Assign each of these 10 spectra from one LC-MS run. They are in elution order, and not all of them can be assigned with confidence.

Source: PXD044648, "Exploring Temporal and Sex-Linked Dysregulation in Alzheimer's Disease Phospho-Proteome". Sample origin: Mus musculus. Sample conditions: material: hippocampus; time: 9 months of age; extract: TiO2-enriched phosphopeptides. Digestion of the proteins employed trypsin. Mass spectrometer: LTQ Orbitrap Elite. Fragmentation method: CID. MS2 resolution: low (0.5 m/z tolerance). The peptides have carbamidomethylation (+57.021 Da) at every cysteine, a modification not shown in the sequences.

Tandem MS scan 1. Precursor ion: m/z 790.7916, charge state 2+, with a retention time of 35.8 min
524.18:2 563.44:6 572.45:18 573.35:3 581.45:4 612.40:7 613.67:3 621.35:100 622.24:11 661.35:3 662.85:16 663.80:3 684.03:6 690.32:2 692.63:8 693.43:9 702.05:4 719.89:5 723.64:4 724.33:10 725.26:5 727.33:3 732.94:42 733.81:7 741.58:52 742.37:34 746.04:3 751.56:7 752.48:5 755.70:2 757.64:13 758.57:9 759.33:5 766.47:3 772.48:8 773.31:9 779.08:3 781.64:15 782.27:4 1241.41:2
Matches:
- GTT(+79.97)PPRS(+79.97)PESS(+79.97)PK (long shot, 30%)
- GTT(+79.97)PPRS(+79.97)PES(+79.97)SPK (long shot, 15%)
- anything else (toss-up, 55%)
Ions assigned (best match):
724.33: y_6+
1241.41: y_10+
621.35: y_10++
690.32: b_6+
572.45: y_10-H3PO4++
662.85: y_11-H3PO4++
741.58: precursor-H3PO4++
781.64: precursor-H2O++
725.26: y_6+ isotope

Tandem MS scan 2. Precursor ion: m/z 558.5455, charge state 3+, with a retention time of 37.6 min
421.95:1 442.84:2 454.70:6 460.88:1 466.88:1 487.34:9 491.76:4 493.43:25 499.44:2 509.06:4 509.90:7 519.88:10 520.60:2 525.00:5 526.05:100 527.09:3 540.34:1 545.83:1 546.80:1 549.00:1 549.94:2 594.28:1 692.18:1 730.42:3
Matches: no peptide assigned

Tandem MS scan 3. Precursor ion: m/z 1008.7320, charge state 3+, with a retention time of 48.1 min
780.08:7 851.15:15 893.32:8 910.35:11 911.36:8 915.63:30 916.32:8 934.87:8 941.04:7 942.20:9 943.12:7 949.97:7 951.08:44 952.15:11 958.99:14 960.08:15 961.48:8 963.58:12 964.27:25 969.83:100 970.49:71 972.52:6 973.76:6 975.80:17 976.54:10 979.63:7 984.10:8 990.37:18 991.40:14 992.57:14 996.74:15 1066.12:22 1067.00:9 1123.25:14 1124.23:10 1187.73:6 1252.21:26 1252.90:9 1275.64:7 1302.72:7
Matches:
- SEEKPETVEEEDRAAEATEDQETSM(+15.99)S(+79.97) selected as M+1 (toss-up, 45%)
- SEEKPETVEEEDRAAEATEDQETS(+79.97)M(+15.99)S selected as M+1 (long shot, 30%)
- SEEKPETVEEEDRAAEATEDQET(+79.97)SM(+15.99)S selected as M+1 (long shot, 10%)
- anything else (long shot, 15%)
Protein's organism: Mus musculus
Ions assigned (best match):
893.32: y_7+
1123.25: y_9+
1275.64: y_22++
979.63: y_25+++
780.08: b_13++
851.15: b_15++
915.63: b_16++
951.08: b_17++
1066.12: b_19++
1187.73: b_21++
1252.21: b_22++
1302.72: b_23++
975.80: precursor-H3PO4+++
1124.23: y_9+ isotope

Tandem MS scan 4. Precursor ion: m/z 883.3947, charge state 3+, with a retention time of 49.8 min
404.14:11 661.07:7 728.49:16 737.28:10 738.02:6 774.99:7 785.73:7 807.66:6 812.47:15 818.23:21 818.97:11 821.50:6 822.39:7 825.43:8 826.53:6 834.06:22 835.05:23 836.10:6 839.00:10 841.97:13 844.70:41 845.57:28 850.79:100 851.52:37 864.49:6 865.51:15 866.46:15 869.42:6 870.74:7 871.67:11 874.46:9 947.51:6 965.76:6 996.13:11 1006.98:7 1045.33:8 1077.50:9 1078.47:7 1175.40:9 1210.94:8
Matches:
- DIATEKPGS(+79.97)PVKST(+79.97)PASPVQS(+79.97)PSK (long shot, 25%)
- DIATEKPGS(+79.97)PVKSTPAS(+79.97)PVQS(+79.97)PSK (long shot, 15%)
- DIATEKPGS(+79.97)PVKS(+79.97)TPASPVQS(+79.97)PSK (long shot, 15%)
- DIATEKPGS(+79.97)PVKST(+79.97)PASPVQSPS(+79.97)K (long shot, 5%)
- anything else (toss-up, 40%)
Ions assigned (best match):
822.39: y_7+
1077.50: y_10+
996.13: y_18++
1210.94: y_22++
807.66: y_22+++
812.47: b_8+
870.74: b_16++
728.49: y_13-H2O++
785.73: b_15-H3PO4++
821.50: b_16-H3PO4++
835.05: b_15++ or b_23+++
1175.40: b_11+ or y_21++
850.79: precursor-H3PO4+++
1078.47: y_10+ isotope

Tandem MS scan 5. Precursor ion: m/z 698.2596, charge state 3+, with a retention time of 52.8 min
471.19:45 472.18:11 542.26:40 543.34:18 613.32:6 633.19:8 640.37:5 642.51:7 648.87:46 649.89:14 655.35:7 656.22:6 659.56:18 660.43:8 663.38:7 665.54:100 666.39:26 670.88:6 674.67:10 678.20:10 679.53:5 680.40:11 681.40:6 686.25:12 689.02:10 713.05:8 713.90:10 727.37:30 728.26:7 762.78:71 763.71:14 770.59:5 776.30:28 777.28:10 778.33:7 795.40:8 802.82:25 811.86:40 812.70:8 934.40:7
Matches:
- HSS(+79.97)LPT(+79.97)ES(+79.97)DEDIAPAQR (long shot, 35%)
- HS(+79.97)SLPT(+79.97)ES(+79.97)DEDIAPAQR (long shot, 35%)
- anything else (long shot, 30%)
Ions assigned (best match):
471.19: y_4+
542.26: y_5+
655.35: y_6+
770.59: y_7+
776.30: b_12++
811.86: b_13++
613.32: b_10-H3PO4++
670.88: b_11-H3PO4++
727.37: b_12-H3PO4++
762.78: b_13-H3PO4++
802.82: b_13-H2O++ or y_14-H3PO4++
665.54: precursor-H3PO4+++
472.18: y_4+ isotope
543.34: y_5+ isotope

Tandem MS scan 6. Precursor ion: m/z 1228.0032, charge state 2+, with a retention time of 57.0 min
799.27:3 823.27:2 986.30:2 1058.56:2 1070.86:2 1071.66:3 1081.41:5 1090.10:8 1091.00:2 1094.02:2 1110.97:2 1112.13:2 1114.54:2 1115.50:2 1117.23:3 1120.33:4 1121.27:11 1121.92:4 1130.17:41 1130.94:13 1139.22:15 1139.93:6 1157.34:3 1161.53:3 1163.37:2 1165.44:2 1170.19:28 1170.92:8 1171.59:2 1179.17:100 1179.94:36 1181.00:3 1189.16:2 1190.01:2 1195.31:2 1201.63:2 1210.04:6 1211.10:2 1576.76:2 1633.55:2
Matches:
- TDHGAEIVYKS(+79.97)PVVS(+79.97)GDTS(+79.97)PR (toss-up, 40%)
- TDHGAEIVYKS(+79.97)PVVSGDT(+79.97)S(+79.97)PR (long shot, 20%)
- TDHGAEIVYKSPVVS(+79.97)GDT(+79.97)S(+79.97)PR (long shot, 15%)
- anything else (long shot, 25%)
Ions assigned (best match):
986.30: b_9+
1114.54: b_10+
1576.76: b_14+
1157.34: y_10-NH3+
1179.17: precursor-H3PO4++

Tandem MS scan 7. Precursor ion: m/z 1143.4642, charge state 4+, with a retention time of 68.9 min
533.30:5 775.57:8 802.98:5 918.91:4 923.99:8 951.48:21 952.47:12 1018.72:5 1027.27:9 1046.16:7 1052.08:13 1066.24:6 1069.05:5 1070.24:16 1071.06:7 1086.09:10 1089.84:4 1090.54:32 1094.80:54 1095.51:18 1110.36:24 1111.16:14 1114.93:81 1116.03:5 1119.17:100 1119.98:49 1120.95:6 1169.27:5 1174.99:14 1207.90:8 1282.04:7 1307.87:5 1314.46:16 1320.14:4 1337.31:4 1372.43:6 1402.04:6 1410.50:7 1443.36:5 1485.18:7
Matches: no confident match

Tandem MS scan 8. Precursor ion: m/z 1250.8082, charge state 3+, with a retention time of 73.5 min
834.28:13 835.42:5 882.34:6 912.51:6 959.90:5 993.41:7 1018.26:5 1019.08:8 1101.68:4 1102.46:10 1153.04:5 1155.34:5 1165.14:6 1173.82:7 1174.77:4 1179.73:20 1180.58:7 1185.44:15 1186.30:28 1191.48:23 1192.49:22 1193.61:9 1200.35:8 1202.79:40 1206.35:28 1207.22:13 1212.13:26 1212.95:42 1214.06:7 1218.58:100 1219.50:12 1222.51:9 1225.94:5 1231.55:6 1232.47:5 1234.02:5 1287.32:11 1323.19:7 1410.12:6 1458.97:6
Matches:
- GPS(+79.97)SQEDES(+79.97)GGLEDS(+79.97)PDRGACSTPEMPQFESVK (long shot, 20%)
- GPSS(+79.97)QEDES(+79.97)GGLEDS(+79.97)PDRGACSTPEMPQFESVK (long shot, 20%)
- GPS(+79.97)S(+79.97)QEDESGGLEDS(+79.97)PDRGACSTPEMPQFESVK (long shot, 20%)
- anything else (toss-up, 40%)
Ions assigned (best match):
834.28: y_7+
1191.48: y_10+
912.51: y_16++
1102.46: y_19++
1186.30: b_21++
1206.35: b_12-H3PO4+
1287.32: b_12-NH3+
993.41: b_18-H3PO4++
1410.12: b_26-H3PO4++
1218.58: precursor-H3PO4+++
835.42: y_7+ isotope
1192.49: y_10+ isotope
1207.22: b_12-H3PO4+ isotope

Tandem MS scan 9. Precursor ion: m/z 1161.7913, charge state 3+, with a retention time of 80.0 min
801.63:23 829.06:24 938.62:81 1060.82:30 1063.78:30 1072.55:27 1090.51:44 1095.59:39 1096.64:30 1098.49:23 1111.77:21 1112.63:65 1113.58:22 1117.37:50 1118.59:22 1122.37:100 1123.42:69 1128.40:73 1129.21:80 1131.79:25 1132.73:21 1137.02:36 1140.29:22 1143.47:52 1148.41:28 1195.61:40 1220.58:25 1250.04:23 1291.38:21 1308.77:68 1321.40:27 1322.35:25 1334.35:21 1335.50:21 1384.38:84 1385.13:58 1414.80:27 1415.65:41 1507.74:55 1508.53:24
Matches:
- QAGLVGEPDPEGSS(+79.97)PGTSESWN(+0.98)YDSNCVFCR (long shot, 15%)
- QAGLVGEPDPEGSS(+79.97)PGTSESWNYDSN(+0.98)CVFCR (long shot, 15%)
- QAGLVGEPDPEGSS(+79.97)PGTSESWNYDSNCVFCR selected as M+1 (long shot, 5%)
- GQENPGEDEAGSKDEDSETDY(+79.97)SSEDEEILTK (long shot, 5%)
- anything else (toss-up, 60%)
Ions assigned (best match):
1220.58: y_9+
1308.77: y_22++
938.62: b_19++
1129.21: precursor-H3PO4+++

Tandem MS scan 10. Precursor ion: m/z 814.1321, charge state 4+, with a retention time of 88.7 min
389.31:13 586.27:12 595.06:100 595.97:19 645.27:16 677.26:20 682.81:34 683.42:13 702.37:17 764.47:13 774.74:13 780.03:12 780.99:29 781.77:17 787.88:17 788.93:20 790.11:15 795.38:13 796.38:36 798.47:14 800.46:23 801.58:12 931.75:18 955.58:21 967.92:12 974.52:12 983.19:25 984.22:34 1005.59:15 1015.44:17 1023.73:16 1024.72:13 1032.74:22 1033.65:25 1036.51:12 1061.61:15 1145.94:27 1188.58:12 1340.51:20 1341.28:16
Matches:
- KLES(+79.97)PPPSTNPFLEDETTPEMEELALEK selected as M+2 (likely, 65%)
- KLESPPPS(+79.97)TNPFLEDETTPEMEELALEK selected as M+2 (long shot, 15%)
- KLESPPPST(+79.97)NPFLEDETTPEMEELALEK selected as M+2 (long shot, 5%)
- anything else (long shot, 15%)
Protein's organism: Mus musculus
Ions assigned (best match):
389.31: y_3+
702.37: y_6+
1188.58: y_10+
595.06: y_10++
645.27: y_11++
931.75: b_16++
1032.74: b_18++
1145.94: b_20++
1340.51: b_23++
1033.65: b_10-H3PO4+
800.46: b_14-H2O++